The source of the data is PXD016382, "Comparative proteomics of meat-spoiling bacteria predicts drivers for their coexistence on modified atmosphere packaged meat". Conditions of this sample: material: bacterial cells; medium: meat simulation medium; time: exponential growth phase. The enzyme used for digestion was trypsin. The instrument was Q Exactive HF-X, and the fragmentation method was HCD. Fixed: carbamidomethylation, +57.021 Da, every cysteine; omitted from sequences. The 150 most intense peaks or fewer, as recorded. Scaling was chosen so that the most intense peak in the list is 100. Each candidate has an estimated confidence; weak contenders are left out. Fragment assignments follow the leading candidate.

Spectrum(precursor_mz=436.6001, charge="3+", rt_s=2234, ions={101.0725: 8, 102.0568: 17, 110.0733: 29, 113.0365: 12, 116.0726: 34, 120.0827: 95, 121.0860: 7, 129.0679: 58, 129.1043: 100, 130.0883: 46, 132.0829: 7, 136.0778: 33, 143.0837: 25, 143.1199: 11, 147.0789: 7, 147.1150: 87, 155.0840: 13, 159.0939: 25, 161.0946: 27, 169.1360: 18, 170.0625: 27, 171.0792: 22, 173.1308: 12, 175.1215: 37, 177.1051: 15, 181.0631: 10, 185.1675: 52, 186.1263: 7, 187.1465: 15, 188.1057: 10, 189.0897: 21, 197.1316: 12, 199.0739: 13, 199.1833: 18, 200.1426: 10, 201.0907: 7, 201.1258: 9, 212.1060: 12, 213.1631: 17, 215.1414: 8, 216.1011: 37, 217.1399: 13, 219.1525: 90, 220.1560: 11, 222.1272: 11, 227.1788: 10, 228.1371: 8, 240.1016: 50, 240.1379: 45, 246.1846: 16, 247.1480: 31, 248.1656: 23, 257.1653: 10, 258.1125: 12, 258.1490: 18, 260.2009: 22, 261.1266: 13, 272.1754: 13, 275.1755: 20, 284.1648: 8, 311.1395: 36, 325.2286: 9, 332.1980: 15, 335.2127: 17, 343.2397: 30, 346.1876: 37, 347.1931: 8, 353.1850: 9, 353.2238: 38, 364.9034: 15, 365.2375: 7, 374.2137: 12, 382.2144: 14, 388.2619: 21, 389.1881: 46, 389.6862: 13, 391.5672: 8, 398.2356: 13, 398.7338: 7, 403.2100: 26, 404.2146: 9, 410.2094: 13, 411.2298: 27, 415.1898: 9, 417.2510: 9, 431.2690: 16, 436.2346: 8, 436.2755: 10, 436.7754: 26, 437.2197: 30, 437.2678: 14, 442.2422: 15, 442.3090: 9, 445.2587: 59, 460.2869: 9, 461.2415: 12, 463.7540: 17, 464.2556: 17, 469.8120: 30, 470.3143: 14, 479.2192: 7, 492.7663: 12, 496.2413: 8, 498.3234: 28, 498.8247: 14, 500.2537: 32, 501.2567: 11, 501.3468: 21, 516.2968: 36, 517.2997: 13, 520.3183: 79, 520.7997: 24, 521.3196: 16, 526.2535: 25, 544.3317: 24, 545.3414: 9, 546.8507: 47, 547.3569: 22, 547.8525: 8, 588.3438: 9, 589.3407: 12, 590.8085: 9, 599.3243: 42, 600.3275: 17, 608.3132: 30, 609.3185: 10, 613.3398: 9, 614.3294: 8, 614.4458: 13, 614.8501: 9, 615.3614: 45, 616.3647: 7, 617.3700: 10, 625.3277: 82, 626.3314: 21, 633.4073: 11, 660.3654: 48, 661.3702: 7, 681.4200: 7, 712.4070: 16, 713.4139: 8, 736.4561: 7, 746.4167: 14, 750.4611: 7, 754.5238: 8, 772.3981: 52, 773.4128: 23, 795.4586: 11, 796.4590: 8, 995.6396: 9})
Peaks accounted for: y(1) = 147.1150; y(2) = 246.1846; y(3) = 343.2397; y(4) = 442.3090; y(7) = 754.5238; y(9) 2+ = 469.8120; y(10) = 995.6396; y(10) 2+ = 498.3234; y(11) 2+ = 546.8507; y(11) 3+ = 364.9034; b(2) = 216.1011; y(1)-H2O = 129.1043; y(1)-NH3 = 130.0883; y(3)-H2O = 325.2286; b(2)-NH3 = 199.0739; a(2) = 188.1057; y(11) 3+ isotope = 365.2375; y(9) 2+ isotope = 470.3143; y(10) 2+ isotope = 498.8247; y(11) 2+ isotope = 547.3569
Peptide candidates:
1. TNPGPSALKVPVK (strong)
Modifications: none; Molecular formula: C59H102N16O17; Calculated mass: 1306.7609 Da; Error: +13.4 ppm; Explained intensity: 17%; Protein's organism: Brochothrix thermosphacta; Order taken from the database: T1-N2, P5-S6, A7-K9